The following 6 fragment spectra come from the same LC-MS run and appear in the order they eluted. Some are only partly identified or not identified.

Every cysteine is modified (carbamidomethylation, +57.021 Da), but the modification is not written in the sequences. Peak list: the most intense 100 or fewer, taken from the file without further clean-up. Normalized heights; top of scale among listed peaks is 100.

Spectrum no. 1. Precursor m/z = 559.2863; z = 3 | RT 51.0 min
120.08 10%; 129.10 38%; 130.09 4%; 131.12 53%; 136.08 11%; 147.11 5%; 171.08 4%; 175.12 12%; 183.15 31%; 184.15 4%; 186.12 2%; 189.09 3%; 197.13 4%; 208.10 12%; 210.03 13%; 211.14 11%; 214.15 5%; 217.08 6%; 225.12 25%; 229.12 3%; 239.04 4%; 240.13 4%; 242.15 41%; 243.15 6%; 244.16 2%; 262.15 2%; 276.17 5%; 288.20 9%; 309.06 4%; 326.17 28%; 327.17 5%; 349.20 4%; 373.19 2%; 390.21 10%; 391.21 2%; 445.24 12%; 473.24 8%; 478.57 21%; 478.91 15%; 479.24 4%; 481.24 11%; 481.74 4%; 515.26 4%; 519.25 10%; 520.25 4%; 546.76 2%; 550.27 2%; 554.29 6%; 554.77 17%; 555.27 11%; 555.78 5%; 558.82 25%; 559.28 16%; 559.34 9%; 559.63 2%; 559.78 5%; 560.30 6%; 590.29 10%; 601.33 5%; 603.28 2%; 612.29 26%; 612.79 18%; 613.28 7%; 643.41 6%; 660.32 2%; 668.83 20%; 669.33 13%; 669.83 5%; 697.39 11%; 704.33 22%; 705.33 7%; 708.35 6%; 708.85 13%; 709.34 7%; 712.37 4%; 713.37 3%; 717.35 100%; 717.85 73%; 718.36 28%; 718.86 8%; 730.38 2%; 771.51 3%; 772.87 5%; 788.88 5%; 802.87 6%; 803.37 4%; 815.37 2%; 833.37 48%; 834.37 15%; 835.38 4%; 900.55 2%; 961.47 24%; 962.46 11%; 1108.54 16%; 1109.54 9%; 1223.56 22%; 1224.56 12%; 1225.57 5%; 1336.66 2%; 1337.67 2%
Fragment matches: 120.08 = imm. F, 175.12 = y_1, 183.15 = int PL-28, 184.15 = int PL-28 iso1, 211.14 = int PL, 214.15 = a_2, 225.12 = b_2-17, 229.12 = int LD, 242.15 = b_2, 243.15 = b_2 iso1, 262.15 = y_2, 276.17 = int FK, 326.17 = int PLD, 327.17 = int PLD iso1, 373.19 = y_3-17, 390.21 = y_3, 391.21 = y_3 iso1, 473.24 = int PLDF, 478.57 = y_12^3, 478.91 = y_12^3 iso1, 479.24 = y_12^3 iso2, 481.24 = y_8^2, 481.74 = y_8^2 iso1, 519.25 = y_4, 520.25 = y_4 iso1, 554.77 = y_9^2, 555.27 = y_9^2 iso1, 555.78 = y_9^2 iso2, 590.29 = y_5, 601.33 = int PLDFK, 603.28 = y_10-18^2, 612.29 = y_10^2, 612.79 = y_10^2 iso1, 660.32 = y_11-17^2, 668.83 = y_11^2, 669.33 = y_11^2 iso1, 669.83 = y_11^2 iso2, 704.33 = y_6, 705.33 = y_6 iso1, 708.35 = y_12-18^2, 708.85 = y_12-17^2, 709.34 = y_12-17^2 iso1, 717.35 = y_12^2, 717.85 = y_12^2 iso1, 718.36 = y_12^2 iso2, 718.86 = y_12^2 iso3, 730.38 = int PLDFKE, 772.87 = y_13-17^2, 815.37 = y_7-18, 833.37 = y_7, 834.37 = y_7 iso1, 835.38 = y_7 iso2, 961.47 = y_8, 962.46 = y_8 iso1, 1108.54 = y_9, 1109.54 = y_9 iso1, 1223.56 = y_10, 1224.56 = y_10 iso1, 1225.57 = y_10 iso2, 1336.66 = y_11, 1337.67 = y_11 iso1
First choice: LQPLDFKENAEQSR isolated at M+1 (probable, 90%)
Chemical formula: C72H115N21O25
Protein match: Antithrombin-III (SERPINC1, P01008)
Organism: Homo sapiens
Neutral mass: 1674.837 Da (M+1 peak)
Stretches of unproven order: L1-Q2

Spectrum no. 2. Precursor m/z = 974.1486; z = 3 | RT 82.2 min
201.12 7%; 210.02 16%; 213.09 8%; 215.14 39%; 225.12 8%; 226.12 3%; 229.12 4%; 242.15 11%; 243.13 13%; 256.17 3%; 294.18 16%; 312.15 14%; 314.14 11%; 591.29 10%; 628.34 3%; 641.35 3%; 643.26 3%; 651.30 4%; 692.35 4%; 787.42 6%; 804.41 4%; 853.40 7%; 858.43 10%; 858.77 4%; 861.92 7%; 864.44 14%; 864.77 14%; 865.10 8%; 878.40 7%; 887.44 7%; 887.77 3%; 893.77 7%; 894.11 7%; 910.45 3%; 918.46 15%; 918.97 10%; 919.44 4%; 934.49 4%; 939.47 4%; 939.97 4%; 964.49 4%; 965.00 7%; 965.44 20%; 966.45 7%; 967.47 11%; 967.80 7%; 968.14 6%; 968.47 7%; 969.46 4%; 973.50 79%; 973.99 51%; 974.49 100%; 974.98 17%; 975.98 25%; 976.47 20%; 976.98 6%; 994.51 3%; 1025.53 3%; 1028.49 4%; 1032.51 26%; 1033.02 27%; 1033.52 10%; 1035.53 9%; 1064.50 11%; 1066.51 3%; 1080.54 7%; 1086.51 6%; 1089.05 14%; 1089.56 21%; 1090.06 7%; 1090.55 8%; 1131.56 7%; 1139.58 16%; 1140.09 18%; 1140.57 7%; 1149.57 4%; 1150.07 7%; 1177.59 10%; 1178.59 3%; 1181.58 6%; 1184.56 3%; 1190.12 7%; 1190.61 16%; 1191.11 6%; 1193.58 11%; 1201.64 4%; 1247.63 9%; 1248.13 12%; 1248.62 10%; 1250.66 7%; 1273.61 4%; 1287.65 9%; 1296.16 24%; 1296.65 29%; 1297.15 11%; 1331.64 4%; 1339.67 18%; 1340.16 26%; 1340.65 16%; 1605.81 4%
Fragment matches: 201.12 = int IS, 213.09 = int PD, 215.14 = a_2, 225.12 = b_2-18, 229.12 = int LD, 242.15 = int LQ, 243.13 = b_2, 294.18 = y_2, 312.15 = b_3-18, 314.14 = int PDT, 641.35 = int PDTTLL, 853.40 = y_14-17^2, 861.92 = y_14^2, 918.46 = y_15^2, 967.47 = y_16-17^2, 975.98 = y_16^2, 976.47 = y_16^2 iso1, 976.98 = y_16^2 iso2, 1032.51 = y_17^2, 1033.02 = y_17^2 iso1, 1033.52 = y_17^2 iso2, 1080.54 = y_18-17^2, 1089.05 = y_18^2, 1089.56 = y_18^2 iso1, 1090.06 = y_18^2 iso2, 1139.58 = y_19^2, 1140.09 = y_19^2 iso1, 1181.58 = y_20-17^2, 1190.12 = y_20^2, 1190.61 = b_21-17^2, 1191.11 = b_21-17^2 iso1, 1247.63 = y_21^2, 1248.13 = y_21^2 iso1, 1250.66 = y_10, 1287.65 = y_22-17^2, 1296.16 = y_22^2, 1339.67 = y_23^2, 1340.16 = y_23^2 iso1
First choice: EISPDTTLLDLQNN[Deamidated]DISELRKDDFK (uncertain, 50%); else EISPDTTLLDLQN[Deamidated]NDISELRKDDFK (uncertain, 40%); else EISPDTTLLDLQ[Deamidated]NNDISELRKDDFK (outside chance, 10%)
Protein match: Biglycan (BGN, P21810)
Organism: Homo sapiens
Neutral mass: 2919.424 Da

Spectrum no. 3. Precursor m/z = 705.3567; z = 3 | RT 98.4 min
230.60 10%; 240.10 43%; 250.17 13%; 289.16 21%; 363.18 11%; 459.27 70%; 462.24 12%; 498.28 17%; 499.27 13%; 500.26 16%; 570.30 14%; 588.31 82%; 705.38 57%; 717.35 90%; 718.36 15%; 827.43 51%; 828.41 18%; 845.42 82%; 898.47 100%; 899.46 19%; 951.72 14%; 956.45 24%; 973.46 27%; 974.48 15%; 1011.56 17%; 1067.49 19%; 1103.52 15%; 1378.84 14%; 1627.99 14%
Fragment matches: 289.16 = y_2, 459.27 = y_4, 500.26 = b_5, 570.30 = y_5-18, 588.31 = y_5, 717.35 = y_6, 718.36 = y_6 iso1, 827.43 = b_8, 845.42 = y_7, 898.47 = b_9, 899.46 = b_9 iso1, 956.45 = y_8-17, 973.46 = y_8, 1011.56 = b_10
First choice: TPMGIVLDALEQQEEGINR isolated at M+1 (probable, 90%)
Chemical formula: C89H149N25O32S
Protein match: PRA1 family protein 3 (ARL6IP5, O75915)
Organism: Homo sapiens
Neutral mass: 2113.048 Da (M+1 peak)
Stretches of unproven order: T1-I5, V6-D8, G16-I17, N18-R19

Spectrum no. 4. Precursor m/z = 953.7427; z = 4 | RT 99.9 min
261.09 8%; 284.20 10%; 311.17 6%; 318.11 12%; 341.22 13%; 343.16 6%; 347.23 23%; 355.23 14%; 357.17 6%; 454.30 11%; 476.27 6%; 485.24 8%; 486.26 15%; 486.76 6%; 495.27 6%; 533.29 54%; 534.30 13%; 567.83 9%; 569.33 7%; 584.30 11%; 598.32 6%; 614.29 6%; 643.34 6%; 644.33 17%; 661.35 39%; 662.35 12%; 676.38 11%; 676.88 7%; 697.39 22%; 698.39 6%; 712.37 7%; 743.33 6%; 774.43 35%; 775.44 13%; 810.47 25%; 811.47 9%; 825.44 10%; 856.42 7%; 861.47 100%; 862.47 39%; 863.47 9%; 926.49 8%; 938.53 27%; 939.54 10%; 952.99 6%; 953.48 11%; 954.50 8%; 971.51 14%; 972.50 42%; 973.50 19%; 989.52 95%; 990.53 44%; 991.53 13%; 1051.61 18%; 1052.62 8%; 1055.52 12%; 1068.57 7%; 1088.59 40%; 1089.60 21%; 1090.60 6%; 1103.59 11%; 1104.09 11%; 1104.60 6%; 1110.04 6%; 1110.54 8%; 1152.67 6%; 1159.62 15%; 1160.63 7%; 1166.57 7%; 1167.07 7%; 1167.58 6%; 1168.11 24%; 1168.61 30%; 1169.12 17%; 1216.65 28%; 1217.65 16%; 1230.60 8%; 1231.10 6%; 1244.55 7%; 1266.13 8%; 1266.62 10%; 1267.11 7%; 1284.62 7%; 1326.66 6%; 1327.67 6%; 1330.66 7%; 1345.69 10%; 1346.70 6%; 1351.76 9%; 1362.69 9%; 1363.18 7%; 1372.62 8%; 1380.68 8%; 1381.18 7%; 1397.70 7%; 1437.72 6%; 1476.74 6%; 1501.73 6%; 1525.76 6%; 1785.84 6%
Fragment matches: 261.09 = int EM, 284.20 = b_3, 318.11 = int MEG, 341.22 = int IGAV, 343.16 = int VDQ, 347.23 = y_3, 355.23 = b_4, 357.17 = int DQI, 454.30 = b_5, 476.27 = y_4, 485.24 = int DQIQ, 486.26 = y_9-18^2, 486.76 = y_9-18^2 iso1, 495.27 = y_9^2, 533.29 = y_5, 534.30 = y_5 iso1, 569.33 = b_6, 643.34 = y_6-18, 644.33 = y_6-17, 661.35 = y_6, 662.35 = y_6 iso1, 697.39 = b_7, 698.39 = b_7 iso1, 774.43 = y_7, 775.44 = y_7 iso1, 810.47 = b_8, 811.47 = b_8 iso1, 861.47 = y_8, 862.47 = y_8 iso1, 863.47 = y_8 iso2, 938.53 = b_9, 939.54 = b_9 iso1, 971.51 = y_9-18, 972.50 = y_9-17, 973.50 = y_9-17 iso1, 989.52 = y_9, 990.53 = y_9 iso1, 991.53 = y_9 iso2, 1051.61 = b_10, 1052.62 = b_10 iso1, 1088.59 = y_10, 1089.60 = y_10 iso1, 1090.60 = y_10 iso2, 1103.59 = b_20^2, 1104.09 = b_20^2 iso1, 1104.60 = b_20^2 iso2, 1110.04 = y_20^2, 1110.54 = y_20^2 iso1, 1152.67 = b_11, 1166.57 = y_21^2, 1167.07 = y_21^2 iso1, 1167.58 = y_21^2 iso2, 1168.11 = b_21^2, 1168.61 = b_21^2 iso1, 1169.12 = b_21^2 iso2, 1216.65 = y_12, 1217.65 = y_12 iso1, 1230.60 = y_22^2, 1231.10 = y_22^2 iso1, 1266.13 = y_23^2, 1266.62 = y_23^2 iso1, 1326.66 = b_24^2, 1345.69 = y_13, 1346.70 = y_13 iso1, 1351.76 = b_13, 1380.68 = y_25^2, 1381.18 = y_25^2 iso1, 1476.74 = y_14
First choice: IIGAVDQIQLTQAQLEERQAEMEGAVQSIQGELSK isolated at M+1 (probable, 90%)
Chemical formula: C161H272N46O58S
Protein match: Caveolae-associated protein 1 (CAVIN1, Q6NZI2)
Organism: Homo sapiens
Neutral mass: 3810.942 Da (M+1 peak)
Stretches of unproven order: I1-G3, E16-A20, L33-K35

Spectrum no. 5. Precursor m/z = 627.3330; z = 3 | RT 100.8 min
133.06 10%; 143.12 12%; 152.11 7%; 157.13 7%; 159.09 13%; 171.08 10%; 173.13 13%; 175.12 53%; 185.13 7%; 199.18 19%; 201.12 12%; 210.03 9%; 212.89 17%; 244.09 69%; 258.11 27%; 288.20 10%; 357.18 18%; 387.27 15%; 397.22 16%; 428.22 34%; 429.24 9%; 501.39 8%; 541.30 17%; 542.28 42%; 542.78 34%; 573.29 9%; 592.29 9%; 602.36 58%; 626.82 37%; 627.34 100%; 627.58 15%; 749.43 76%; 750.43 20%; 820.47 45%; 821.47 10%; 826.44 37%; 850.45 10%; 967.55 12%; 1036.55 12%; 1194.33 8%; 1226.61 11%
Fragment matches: 157.13 = int LA-28, 175.12 = y_1, 185.13 = int LA, 244.09 = b_2, 288.20 = y_2, 357.18 = b_3, 387.27 = y_3, 428.22 = b_4, 541.30 = b_5, 602.36 = y_5, 749.43 = y_6, 750.43 = y_6 iso1, 820.47 = y_7, 821.47 = y_7 iso1, 967.55 = y_8, 1226.61 = y_11
First choice: DQLAILGSDFAFSQVLR (secure, 99%)
Chemical formula: C85H134N22O26
Protein match: Leucine-rich repeat LGI family member 4 (LGI4, Q8N135)
Organism: Homo sapiens
Neutral mass: 1878.977 Da
Stretches of unproven order: D1-Q2, G7-D9, S13-Q14

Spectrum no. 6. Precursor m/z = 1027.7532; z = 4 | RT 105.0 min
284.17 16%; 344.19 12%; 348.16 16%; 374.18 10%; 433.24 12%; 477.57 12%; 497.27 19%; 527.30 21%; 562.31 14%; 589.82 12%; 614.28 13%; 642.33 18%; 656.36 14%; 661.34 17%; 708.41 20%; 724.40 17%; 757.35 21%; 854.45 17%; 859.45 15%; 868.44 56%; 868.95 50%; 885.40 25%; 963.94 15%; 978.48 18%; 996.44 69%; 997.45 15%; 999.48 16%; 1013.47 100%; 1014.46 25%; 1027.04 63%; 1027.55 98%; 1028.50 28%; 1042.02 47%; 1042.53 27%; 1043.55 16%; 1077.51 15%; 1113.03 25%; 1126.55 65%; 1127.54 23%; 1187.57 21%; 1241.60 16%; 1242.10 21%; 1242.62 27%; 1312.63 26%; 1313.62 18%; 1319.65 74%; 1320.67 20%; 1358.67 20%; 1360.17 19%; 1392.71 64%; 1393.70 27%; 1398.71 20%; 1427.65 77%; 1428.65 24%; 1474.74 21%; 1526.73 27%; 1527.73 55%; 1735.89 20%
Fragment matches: 284.17 = y_2, 344.19 = int PFV, 348.16 = int FAE, 527.30 = y_5, 562.31 = int PFVFA, 642.33 = y_6, 661.34 = b_12^2, 757.35 = y_7, 859.45 = b_16-18^2, 868.44 = b_16^2, 885.40 = y_8, 996.44 = y_9-17, 997.45 = y_9-17 iso1, 1013.47 = y_9, 1042.02 = b_19^2, 1042.53 = b_19^2 iso1, 1077.51 = y_19^2, 1113.03 = y_20^2, 1126.55 = y_10, 1127.54 = y_30^3, 1241.60 = b_23^2, 1242.10 = b_23^2 iso1, 1312.63 = y_11, 1313.62 = y_11 iso1, 1392.71 = b_13, 1393.70 = b_13 iso1, 1427.65 = y_12, 1428.65 = y_12 iso1, 1526.73 = y_13, 1527.73 = y_13 iso1, 1735.89 = b_16
First choice: AIKEGDLSTKYDAPFVFAEVNADVVDWIQQDDGSVHK isolated at M+1 (probable, 90%)
Chemical formula: C184H276N46O61
Protein match: Protein-glutamine gamma-glutamyltransferase 2 (TGM2, P21980)
Organism: Homo sapiens
Neutral mass: 4106.984 Da (M+1 peak)
Stretches of unproven order: A1-L7, S8-D12, P14-V16, V20-D23, G33-V35, H36-K37

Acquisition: The sample was taken from Homo sapiens. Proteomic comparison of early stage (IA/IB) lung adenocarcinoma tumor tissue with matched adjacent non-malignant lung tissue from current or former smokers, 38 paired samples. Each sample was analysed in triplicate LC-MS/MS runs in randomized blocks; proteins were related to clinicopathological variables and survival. For digestion, trypsin was used. Precursor fragmentation: HCD.